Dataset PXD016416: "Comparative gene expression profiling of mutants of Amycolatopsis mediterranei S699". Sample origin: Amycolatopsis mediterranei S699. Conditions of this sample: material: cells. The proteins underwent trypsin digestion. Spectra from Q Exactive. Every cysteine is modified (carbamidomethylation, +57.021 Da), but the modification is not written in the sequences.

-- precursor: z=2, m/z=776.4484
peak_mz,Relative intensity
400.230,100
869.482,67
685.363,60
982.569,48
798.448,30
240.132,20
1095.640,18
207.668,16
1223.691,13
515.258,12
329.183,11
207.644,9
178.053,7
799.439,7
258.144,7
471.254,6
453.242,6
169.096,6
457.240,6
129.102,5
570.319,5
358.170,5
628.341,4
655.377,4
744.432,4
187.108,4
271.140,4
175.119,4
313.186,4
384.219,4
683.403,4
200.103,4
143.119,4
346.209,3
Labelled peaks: 175.119 = y1; 400.230 = y3; 515.258 = y4; 628.341 = y5; 685.363 = y6; 798.448 = y7; 869.482 = y8; 982.569 = y9; 1095.640 = y10; 187.108 = b2; 258.144 = b3; 329.183 = b4; 457.240 = b5; 570.319 = b6; 683.403 = b7; 169.096 = b2-18; 240.132 = b3-18; 200.103 = AQ internal; 271.140 = AAQ internal; 313.186 = AQL internal; 358.170 = SAAQ internal
Best candidate: VSAAQLLAIGIDPQR
Chance of being right: 0.99
Could also be: none found
Mass error: +2.7 ppm; Matched intensity: 82%; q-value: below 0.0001; Protein match: Tryptophan--tRNA ligase (trpS, A0A9R0NRK9); Protein's organism: Amycolatopsis mediterranei; Observed mass: 1550.882 Da; Stretches of unproven order: V1-S2, P13-Q14